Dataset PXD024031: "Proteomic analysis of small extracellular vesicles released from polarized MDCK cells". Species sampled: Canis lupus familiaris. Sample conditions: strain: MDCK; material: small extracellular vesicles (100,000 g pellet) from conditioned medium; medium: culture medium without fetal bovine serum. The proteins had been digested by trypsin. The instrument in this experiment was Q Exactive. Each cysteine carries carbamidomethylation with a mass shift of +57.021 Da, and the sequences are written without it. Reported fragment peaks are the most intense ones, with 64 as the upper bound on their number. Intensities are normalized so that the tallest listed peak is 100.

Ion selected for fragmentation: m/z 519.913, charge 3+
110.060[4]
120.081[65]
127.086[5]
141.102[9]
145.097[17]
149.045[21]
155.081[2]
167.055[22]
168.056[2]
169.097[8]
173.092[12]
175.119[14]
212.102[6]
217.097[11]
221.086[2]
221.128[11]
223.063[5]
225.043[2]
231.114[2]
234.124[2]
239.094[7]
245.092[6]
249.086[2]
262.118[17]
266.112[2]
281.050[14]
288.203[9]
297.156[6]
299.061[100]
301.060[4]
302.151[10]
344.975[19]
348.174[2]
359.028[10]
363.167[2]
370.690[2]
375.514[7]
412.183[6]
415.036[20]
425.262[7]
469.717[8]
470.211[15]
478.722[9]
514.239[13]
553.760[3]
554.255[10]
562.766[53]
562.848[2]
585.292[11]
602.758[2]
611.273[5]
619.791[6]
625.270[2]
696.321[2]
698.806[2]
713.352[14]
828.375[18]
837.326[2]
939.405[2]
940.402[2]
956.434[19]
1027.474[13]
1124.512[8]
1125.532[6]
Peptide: ATFNPAQDQCHIR
Chance of being right: 99%
Modified residues: only the fixed ones
Calculated monoisotopic mass: 1556.7154 Da
Share of listed intensity explained: 56%
Neutral mass: 1556.717 Da
Labelled peaks:
m/z 175.119: y(1)
m/z 288.203: y(2)
m/z 425.262: y(3)
m/z 585.292: y(4)
m/z 713.352: y(5)
m/z 828.375: y(6)
m/z 956.434: y(7)
m/z 478.722: y(7)^2
m/z 1027.474: y(8)
m/z 514.239: y(8)^2
m/z 562.766: y(9)^2
m/z 619.791: y(10)^2
m/z 173.092: b(2)
m/z 696.321: y(5)-17
m/z 939.405: y(7)-17
m/z 469.717: y(7)-18^2
m/z 470.211: y(7)-17^2
m/z 553.760: y(9)-18^2
m/z 554.255: y(9)-17^2
m/z 611.273: y(10)-17^2
m/z 155.081: b(2)-18
m/z 302.151: b(3)-18
m/z 145.097: a(2)
m/z 141.102: PA-28 internal
m/z 169.097: PA internal
m/z 212.102: NP internal
m/z 234.124: FN-28 internal
m/z 262.118: FN internal
m/z 297.156: PAQ internal
m/z 363.167: TFN internal
m/z 412.183: PAQD internal
m/z 120.081: imm(F)
m/z 940.402: y(7)-17 13C